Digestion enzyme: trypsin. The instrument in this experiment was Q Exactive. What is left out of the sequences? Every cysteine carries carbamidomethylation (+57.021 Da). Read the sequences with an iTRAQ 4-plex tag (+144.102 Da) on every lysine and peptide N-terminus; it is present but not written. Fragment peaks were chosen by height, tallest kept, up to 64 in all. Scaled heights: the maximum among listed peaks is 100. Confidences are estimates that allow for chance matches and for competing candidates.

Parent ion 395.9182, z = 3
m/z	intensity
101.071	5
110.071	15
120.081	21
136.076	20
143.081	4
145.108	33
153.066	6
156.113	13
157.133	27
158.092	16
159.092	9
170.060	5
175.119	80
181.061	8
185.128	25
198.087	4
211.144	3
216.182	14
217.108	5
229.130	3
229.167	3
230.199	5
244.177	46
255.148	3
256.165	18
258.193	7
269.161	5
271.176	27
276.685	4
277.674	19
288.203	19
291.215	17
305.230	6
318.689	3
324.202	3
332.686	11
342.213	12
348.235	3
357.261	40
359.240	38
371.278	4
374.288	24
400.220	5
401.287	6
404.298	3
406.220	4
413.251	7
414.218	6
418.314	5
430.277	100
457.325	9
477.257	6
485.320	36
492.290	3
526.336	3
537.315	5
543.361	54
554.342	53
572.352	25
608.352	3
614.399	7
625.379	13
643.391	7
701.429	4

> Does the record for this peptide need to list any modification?
No modification to report.

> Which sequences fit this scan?
  VLQSALAAIR (confidence 99%)

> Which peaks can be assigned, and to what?
y1 = 175.119; y2 = 288.203; y3 = 359.240; y4 = 430.277; y5 = 543.361; y6 = 614.399; y7 = 701.429; b1 = 244.177; b2 = 357.261; b3 = 485.320; b4 = 572.352; b5 = 643.391; y1-17 = 158.092; y2-17 = 271.176; y3-17 = 342.213; y4-17 = 413.251; y5-17 = 526.336; b4-18 = 554.342; b5-18 = 625.379; a1 = 216.182; a3 = 457.325; internal-AA = 143.081; internal-AL-28 = 157.133; internal-AL = 185.128; internal-ALA = 256.165; internal-LQSA = 400.220; imm Q = 101.071; cleaved tag = 145.108

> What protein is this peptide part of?
Interleukin enhancer-binding factor 2 (Ilf2, Q9CXY6), residues 197 to 206.